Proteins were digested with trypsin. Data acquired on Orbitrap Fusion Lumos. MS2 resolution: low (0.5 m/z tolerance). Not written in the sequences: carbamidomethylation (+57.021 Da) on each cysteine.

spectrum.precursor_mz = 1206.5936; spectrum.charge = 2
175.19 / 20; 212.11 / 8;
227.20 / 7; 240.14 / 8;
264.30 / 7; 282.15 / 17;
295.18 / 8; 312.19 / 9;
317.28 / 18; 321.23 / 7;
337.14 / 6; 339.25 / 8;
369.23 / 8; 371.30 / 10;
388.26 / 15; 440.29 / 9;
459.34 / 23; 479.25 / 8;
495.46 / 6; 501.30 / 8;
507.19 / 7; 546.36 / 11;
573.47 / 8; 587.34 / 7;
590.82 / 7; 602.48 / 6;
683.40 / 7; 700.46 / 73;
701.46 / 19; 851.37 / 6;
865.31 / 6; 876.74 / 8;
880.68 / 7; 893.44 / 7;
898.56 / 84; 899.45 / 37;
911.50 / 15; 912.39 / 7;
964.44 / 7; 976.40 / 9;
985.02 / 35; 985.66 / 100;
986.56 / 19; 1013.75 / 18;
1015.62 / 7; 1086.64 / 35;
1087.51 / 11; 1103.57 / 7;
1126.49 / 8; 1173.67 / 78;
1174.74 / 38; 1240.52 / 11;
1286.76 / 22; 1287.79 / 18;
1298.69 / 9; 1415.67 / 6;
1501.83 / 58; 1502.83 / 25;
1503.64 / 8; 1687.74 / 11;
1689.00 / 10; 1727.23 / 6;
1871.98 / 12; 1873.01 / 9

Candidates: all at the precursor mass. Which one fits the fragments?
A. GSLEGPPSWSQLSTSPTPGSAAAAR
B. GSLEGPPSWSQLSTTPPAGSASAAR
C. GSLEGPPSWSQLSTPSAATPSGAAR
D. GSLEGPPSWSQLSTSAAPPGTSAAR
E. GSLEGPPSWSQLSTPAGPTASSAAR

Candidate A.

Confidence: almost certain, 99%
What each peak is:
y1 175.19
b3-H2O 240.14
y3 317.28
b4-H2O 369.23
y4-NH3 371.30
y4 388.26
y5 459.34
y6 546.36
y13++ 587.34
y8-NH3 683.40
y8 700.46
y8 isotope 701.46
y10-H2O 880.68
b9-H2O 893.44
y10 898.56
y10 isotope 899.45
b9 911.50
b9 isotope 912.39
y20++ 985.02
y11 985.66
y11 isotope 986.56
y21++ 1013.75
y12 1086.64
y12 isotope 1087.51
b11 1126.49
y13 1173.67
y13 isotope 1174.74
y14 1286.76
y14 isotope 1287.79
a13 1298.69
y16 1501.83
y16 isotope 1502.83
y17 1687.74
y19 1871.98
y19 isotope 1873.01